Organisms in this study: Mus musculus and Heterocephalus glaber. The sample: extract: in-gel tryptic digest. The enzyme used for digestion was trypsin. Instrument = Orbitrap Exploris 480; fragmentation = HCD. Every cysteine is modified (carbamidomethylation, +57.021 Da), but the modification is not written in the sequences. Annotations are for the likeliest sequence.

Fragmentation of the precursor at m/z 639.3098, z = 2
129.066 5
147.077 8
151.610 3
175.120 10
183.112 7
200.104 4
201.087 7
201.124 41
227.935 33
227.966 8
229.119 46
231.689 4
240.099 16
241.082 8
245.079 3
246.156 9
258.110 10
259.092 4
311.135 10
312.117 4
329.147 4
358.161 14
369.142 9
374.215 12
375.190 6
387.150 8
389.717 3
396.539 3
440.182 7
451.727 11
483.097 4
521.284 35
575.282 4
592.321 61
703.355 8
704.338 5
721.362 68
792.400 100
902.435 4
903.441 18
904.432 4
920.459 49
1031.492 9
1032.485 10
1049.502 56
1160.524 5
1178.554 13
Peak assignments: 175.12 = y1, 246.16 = y2, 374.22 = y3, 521.28 = y4, 592.32 = y5, 721.36 = y6, 792.40 = y7, 920.46 = y8, 1049.50 = y9, 1178.55 = y10, 229.12 = b2, 358.16 = b3, 703.36 = y6-18, 704.34 = y6-17, 903.44 = y8-17, 451.73 = y8-18(2+), 1031.49 = y9-18, 1032.49 = y9-17, 1160.52 = y10-18, 201.12 = a2, 200.10 = int. QA, 201.09 = int. AE, 240.10 = int. EQ-18, 241.08 = int. EE-18, 258.11 = int. EQ, 259.09 = int. EE, 311.14 = int. EQA-18, 329.15 = int. EQA, 369.14 = int. EEQ-18, 387.15 = int. EEQ
Peptide matches:
1) VEEQAEAFQAR | high, 99%
PTMs: none
Precursor error: +0.2 ppm
Cleavages seen: 10 of 10
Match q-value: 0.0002
Species: Heterocephalus glaber
Order not fixed by the main ion series: none